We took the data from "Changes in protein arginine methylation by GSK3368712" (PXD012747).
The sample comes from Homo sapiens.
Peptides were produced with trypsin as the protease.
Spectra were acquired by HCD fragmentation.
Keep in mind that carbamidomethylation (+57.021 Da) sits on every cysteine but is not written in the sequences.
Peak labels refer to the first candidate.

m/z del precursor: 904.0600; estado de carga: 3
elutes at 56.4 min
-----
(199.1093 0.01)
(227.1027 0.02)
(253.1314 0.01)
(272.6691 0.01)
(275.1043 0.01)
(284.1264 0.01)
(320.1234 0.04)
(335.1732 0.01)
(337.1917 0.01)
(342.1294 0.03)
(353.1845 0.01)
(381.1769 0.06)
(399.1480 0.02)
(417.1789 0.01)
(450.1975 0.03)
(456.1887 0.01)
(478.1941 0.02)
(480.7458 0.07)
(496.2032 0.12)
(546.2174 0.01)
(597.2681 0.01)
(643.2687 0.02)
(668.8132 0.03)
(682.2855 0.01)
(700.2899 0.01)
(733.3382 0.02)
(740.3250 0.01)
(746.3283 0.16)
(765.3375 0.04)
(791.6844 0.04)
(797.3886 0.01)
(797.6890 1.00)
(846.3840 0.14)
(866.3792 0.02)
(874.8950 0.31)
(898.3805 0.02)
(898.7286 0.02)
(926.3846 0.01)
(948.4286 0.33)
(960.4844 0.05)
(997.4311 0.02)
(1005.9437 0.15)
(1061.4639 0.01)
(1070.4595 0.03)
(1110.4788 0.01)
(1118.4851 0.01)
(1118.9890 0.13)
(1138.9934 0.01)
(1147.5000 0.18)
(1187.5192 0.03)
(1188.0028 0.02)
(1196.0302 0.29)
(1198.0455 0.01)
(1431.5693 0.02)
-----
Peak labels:
199.1093,int PE-CO
227.1027,int PE
272.6691,y5²⁺
284.1264,int GPE
320.1234,b3
337.1917,y6²⁺
342.1294,int PED
381.1769,int PGPE
399.1480,int GPED
417.1789,b4
456.1887,b5-H2O
480.7458,y9²⁺
496.2032,int PGPED
546.2174,int PEDFG
643.2687,int PGPEDF
668.8132,y12²⁺
682.2855,b7-H2O
700.2899,b7
733.3382,y13²⁺
797.6890,y22³⁺
846.3840,y15²⁺
866.3792,y16-NH3²⁺
874.8950,y16²⁺
898.3805,p-NH3³⁺
948.4286,y17²⁺
960.4844,y9
997.4311,y18-NH3²⁺
1005.9437,y18²⁺
1061.4639,y19-H2O²⁺
1070.4595,y19²⁺
1110.4788,y20-NH3²⁺
1118.9890,y20²⁺
1138.9934,y21-NH3²⁺
1147.5000,y21²⁺
1187.5192,y22-NH3²⁺
1196.0302,y22²⁺
Candidate sequences:
1) DGFPGPEDFGPEENFDASEEAAR[+14.0157]GR 0.90
2) DGFPGPEDFGPEENFDASEEAARGR[+14.0157] 0.10
Modifications: methylation on R23
Chemical formula: C116H164N32O44
Precursor error: +0.1 ppm
Cleavages seen: 13 of 24
From protein: pre-mRNA 3' end processing protein WDR33 (WDR33, Q9C0J8)
Location: 1122-1146